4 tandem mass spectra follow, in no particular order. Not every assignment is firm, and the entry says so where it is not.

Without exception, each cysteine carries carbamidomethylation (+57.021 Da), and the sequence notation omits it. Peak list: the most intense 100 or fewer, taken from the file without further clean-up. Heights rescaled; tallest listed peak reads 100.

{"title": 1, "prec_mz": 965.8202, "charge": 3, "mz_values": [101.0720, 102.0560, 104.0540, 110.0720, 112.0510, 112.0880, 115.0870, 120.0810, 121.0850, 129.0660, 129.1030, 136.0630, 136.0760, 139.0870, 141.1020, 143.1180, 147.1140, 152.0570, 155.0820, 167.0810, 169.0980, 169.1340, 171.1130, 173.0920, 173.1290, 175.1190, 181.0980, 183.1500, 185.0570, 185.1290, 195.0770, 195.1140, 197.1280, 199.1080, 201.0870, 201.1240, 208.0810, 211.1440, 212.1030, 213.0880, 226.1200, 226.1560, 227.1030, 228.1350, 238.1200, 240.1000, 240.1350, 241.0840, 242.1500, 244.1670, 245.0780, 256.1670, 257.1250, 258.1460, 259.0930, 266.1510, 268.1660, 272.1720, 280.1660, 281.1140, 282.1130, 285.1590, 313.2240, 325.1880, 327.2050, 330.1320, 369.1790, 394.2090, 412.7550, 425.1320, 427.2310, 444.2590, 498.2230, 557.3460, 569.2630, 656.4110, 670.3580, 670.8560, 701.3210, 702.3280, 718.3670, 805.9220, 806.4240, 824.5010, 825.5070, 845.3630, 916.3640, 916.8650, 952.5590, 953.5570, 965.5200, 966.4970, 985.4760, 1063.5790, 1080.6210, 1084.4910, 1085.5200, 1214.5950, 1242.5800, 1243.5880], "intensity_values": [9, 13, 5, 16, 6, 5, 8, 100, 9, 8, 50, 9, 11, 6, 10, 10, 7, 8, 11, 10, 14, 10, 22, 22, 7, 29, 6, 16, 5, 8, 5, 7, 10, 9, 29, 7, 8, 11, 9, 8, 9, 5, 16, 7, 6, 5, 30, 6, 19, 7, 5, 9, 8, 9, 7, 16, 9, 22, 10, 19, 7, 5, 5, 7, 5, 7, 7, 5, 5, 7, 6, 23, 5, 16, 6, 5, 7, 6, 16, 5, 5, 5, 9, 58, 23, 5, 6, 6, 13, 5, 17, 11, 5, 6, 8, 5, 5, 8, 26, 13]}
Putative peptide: SGGDDIRPPAFEPLS(ph)PVQQPAVLPTAR
Confidence in the match: 0.90
Annotation: 101.0720 imm Q, 102.0560 imm E, 112.0880 imm R-NH3, 120.0810 imm F, 121.0850 imm F 13C, 175.1190 y1, 266.1510 PPA internal, 268.1660 PAV internal, 325.1880 PVQ internal, 412.7550 y8^2+, 427.2310 y4-NH3, 444.2590 y4, 557.3460 y5, 656.4110 y6, 701.3210 b7, 702.3280 PLS(ph)PVQ internal, 824.5010 y8, 825.5070 y8 13C, 952.5590 y9, 953.5570 y9 13C, 1080.6210 y10, 1242.5800 b12, 1243.5880 b12 13C

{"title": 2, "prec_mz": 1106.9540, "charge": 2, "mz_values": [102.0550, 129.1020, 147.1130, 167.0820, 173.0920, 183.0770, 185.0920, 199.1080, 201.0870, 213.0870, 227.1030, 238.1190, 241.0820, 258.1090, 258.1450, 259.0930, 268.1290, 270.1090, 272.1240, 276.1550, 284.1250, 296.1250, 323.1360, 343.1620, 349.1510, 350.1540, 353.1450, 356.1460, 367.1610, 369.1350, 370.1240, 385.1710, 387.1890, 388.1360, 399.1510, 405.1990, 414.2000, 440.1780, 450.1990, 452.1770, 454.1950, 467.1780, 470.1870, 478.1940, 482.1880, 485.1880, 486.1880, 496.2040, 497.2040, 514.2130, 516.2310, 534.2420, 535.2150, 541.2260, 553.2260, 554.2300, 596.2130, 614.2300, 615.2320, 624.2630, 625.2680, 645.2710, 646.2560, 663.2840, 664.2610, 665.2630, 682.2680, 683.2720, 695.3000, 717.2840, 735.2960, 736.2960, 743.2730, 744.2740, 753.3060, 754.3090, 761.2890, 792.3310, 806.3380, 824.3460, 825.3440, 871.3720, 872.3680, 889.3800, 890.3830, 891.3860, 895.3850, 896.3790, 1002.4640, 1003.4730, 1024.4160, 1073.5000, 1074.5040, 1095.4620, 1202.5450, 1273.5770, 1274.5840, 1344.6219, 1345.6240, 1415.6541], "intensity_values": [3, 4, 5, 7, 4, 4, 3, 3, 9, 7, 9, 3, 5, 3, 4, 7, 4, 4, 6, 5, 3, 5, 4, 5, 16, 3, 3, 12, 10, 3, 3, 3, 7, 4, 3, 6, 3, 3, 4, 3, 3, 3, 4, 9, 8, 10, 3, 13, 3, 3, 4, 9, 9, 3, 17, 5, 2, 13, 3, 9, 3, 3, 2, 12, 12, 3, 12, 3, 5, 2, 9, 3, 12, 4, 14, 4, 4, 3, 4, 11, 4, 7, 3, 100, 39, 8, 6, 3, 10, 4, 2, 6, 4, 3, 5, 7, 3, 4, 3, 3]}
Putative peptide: EATT(ph)EGEAAAEAIPEEEEEK
Confidence in the match: 0.55
Next best: EAT(ph)TEGEAAAEAIPEEEEEK (0.40)
Annotation under the best match: 102.0550 a1, 129.1020 y1-H2O, 147.1130 y1, 173.0920 a2, 183.0770 b2-H2O, 201.0870 b2, 258.1090 GEA internal, 258.1450 y2-H2O, 272.1240 EAA internal, 276.1550 y2, 284.1250 b3-H2O, 343.1620 EAAA internal, 356.1460 PEE internal, 370.1240 EEE-H2O internal, 385.1710 b4-H3PO4, 387.1890 y3-H2O, 388.1360 EEE internal, 405.1990 y3, 485.1880 PEEE internal, 486.1880 PEEE internal 13C, 514.2130 b5-H3PO4, 516.2310 y4-H2O, 534.2420 y4, 614.2300 PEEEE internal, 615.2320 PEEEE internal 13C, 645.2710 y5-H2O, 646.2560 y5-NH3, 663.2840 y5, 743.2730 PEEEEE internal, 744.2740 PEEEEE internal 13C, 792.3310 y6, 871.3720 y7-H2O, 872.3680 y7-H2O 13C, 889.3800 y7, 890.3830 y7 13C, 891.3860 y7 13C2, 1002.4640 y8, 1003.4730 y8 13C, 1073.5000 y9, 1074.5040 y9 13C, 1202.5450 y10, 1273.5770 y11, 1274.5840 y11 13C, 1344.6219 y12, 1345.6240 y12 13C, 1415.6541 y13

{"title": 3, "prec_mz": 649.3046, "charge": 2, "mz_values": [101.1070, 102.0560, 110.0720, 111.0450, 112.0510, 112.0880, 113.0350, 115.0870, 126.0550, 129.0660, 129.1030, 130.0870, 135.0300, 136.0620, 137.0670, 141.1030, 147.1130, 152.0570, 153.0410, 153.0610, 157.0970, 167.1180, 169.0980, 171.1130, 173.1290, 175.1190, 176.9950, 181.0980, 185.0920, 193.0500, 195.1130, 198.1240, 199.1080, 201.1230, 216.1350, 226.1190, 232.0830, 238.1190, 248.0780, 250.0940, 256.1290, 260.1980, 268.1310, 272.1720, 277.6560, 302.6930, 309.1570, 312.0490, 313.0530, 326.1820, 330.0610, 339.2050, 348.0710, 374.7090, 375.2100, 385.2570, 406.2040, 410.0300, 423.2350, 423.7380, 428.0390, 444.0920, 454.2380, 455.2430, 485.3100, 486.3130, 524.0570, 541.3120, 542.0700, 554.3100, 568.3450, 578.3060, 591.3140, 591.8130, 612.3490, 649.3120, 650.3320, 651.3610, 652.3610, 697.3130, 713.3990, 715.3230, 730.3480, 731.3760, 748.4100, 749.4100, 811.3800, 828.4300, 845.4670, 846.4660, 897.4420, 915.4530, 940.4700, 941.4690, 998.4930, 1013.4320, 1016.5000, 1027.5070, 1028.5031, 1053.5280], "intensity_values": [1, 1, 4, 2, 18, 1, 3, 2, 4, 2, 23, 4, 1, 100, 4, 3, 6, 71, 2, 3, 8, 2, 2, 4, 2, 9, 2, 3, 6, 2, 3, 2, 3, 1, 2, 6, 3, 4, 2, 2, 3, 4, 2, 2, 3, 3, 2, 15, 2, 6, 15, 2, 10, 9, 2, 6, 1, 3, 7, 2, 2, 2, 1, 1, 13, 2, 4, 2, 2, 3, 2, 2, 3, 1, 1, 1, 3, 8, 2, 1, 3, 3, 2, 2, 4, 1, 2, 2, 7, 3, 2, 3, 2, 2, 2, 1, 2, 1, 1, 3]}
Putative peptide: KSAEDTT(ph)PQIK
Confidence in the match: 0.85
Next best: KSAEDT(ph)TPQIK (0.05)
Annotation under the best match: 101.1070 a1, 102.0560 imm E, 129.1030 y1-H2O, 130.0870 y1-NH3, 147.1130 y1, 198.1240 b2-H2O, 199.1080 b2-NH3, 216.1350 b2, 260.1980 y2, 485.3100 y4, 486.3130 y4 13C, 568.3450 y5-H3PO4, 715.3230 b7-H3PO4, 1053.5280 b10-H3PO4

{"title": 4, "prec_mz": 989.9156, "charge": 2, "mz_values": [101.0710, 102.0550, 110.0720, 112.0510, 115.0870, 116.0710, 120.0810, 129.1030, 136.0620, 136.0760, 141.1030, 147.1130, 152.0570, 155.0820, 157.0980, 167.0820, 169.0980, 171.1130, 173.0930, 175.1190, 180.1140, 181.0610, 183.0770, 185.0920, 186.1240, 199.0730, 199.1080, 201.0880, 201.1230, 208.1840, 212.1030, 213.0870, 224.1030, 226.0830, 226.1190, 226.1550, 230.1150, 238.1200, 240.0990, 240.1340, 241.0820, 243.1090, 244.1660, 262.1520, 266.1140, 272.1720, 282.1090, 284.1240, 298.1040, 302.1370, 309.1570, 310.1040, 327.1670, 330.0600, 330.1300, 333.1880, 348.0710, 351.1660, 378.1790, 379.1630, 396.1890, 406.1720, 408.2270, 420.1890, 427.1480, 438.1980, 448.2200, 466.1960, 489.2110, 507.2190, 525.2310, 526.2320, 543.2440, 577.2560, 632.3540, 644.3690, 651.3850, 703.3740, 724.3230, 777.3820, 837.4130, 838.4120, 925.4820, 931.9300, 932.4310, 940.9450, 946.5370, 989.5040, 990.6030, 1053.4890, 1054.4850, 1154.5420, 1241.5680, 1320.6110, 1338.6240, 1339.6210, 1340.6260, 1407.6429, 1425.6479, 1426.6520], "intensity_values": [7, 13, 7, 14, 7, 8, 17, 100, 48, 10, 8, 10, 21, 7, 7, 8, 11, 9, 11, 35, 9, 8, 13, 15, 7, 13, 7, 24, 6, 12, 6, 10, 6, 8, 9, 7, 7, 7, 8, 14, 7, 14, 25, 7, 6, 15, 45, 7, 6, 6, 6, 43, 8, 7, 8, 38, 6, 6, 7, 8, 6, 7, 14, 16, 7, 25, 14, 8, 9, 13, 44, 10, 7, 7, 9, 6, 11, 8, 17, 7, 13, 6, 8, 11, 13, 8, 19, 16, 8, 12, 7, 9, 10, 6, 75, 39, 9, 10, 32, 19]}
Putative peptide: (ac)-S(ph)SEKSPSTSEIFEDASR
Confidence in the match: 0.80
Next best: (ac)-SS(ph)EKSPSTSEIFEDASR (0.10); (ac)-SSEKS(ph)PSTSEIFEDASR (0.05)
Annotation under the best match: 102.0550 imm E, 120.0810 imm F, 175.1190 y1, 199.0730 b2-H3PO4, 262.1520 y2, 333.1880 y3, 448.2200 y4, 543.2440 b5-H3PO4, 577.2560 y5, 724.3230 y6, 777.3820 y14^2+, 837.4130 y7, 838.4120 y7 13C, 940.9450 p-H3PO4^2+, 1053.4890 y9, 1054.4850 y9 13C, 1154.5420 y10, 1241.5680 y11, 1320.6110 y12-H2O, 1338.6240 y12, 1339.6210 y12 13C, 1340.6260 y12 13C2, 1407.6429 y13-H2O, 1425.6479 y13, 1426.6520 y13 13C

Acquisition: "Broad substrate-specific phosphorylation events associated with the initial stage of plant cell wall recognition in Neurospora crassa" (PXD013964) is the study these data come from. Origin (species): Neurospora crassa. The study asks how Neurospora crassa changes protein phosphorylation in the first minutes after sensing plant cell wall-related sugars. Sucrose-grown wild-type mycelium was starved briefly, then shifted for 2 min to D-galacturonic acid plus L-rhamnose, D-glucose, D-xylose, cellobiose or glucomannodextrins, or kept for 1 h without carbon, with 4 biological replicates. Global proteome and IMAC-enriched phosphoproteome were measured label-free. Proteins were proteolysed with trypsin. Run on Q Exactive.